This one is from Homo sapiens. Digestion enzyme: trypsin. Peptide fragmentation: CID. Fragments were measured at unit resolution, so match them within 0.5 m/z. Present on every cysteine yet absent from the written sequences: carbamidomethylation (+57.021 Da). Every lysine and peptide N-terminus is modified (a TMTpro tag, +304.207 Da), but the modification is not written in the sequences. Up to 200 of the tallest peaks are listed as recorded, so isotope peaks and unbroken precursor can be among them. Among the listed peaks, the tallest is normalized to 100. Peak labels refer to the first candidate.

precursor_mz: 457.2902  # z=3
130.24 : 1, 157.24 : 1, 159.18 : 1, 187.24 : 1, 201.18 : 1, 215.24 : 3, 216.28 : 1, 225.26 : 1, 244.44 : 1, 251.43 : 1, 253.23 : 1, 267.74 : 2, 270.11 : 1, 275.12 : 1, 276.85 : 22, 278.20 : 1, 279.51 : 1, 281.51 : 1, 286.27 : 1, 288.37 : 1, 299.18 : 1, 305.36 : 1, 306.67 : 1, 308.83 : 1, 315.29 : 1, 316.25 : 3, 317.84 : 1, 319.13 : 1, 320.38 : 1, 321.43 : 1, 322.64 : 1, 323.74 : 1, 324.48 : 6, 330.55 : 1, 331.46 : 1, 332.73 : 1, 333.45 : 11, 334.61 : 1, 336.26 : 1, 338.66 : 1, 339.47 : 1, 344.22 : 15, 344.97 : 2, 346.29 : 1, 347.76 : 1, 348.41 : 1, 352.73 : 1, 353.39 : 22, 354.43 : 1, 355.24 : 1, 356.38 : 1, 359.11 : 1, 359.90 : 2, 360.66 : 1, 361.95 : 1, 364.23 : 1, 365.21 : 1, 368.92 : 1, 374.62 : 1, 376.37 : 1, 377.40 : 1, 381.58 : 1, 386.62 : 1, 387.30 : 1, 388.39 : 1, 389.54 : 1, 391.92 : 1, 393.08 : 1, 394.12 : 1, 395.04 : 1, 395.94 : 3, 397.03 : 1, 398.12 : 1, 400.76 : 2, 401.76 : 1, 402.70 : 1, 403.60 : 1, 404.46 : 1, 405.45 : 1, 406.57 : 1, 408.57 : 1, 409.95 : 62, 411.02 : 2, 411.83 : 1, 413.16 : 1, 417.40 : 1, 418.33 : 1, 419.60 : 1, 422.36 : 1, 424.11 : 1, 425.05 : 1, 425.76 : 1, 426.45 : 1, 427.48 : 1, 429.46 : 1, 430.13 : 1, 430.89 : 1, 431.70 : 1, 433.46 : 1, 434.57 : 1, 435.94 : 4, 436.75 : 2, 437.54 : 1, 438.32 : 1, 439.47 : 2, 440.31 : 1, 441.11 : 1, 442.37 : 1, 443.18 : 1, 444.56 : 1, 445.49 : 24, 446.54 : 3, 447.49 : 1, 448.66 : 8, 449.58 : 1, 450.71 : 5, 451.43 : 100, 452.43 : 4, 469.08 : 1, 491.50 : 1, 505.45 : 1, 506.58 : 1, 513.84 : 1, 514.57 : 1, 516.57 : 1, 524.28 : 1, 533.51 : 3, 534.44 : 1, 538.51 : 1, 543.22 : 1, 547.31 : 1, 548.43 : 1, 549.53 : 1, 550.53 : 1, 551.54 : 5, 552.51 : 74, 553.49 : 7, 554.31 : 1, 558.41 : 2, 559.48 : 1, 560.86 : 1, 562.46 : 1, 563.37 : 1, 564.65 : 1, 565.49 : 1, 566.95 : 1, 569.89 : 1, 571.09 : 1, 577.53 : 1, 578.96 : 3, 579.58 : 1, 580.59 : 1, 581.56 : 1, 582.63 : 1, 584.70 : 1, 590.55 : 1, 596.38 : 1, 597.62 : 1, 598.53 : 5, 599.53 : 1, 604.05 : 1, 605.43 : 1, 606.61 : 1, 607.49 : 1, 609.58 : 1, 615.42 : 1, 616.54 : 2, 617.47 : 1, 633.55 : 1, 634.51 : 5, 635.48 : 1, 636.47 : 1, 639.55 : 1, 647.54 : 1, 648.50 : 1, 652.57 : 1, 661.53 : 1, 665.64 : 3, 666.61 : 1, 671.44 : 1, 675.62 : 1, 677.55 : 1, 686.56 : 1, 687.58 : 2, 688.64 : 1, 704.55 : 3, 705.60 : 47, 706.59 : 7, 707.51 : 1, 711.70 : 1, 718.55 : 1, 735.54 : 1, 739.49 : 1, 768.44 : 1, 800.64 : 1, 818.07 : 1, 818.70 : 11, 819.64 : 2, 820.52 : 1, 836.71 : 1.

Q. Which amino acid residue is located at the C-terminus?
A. K, lysine.

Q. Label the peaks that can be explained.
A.
y_2++	276.85
y_3++	333.45
b_4-H2O++	344.22
b_4++	353.39
y_4-H2O++	359.90
b_5++	409.95
y_1	451.43
y_1 iso1	452.43
b_2	533.51
b_2 iso1	534.44
y_2	552.51
y_2 iso1	553.49
b_3-H2O	616.54
b_3-H2O iso1	617.47
b_3	634.51
b_3 iso1	635.48
y_3	665.64
y_3 iso1	666.61
b_4	705.60
b_4 iso1	706.59
b_5	818.70
b_5 iso1	819.64

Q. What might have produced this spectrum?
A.
1. VETAITK (0.95)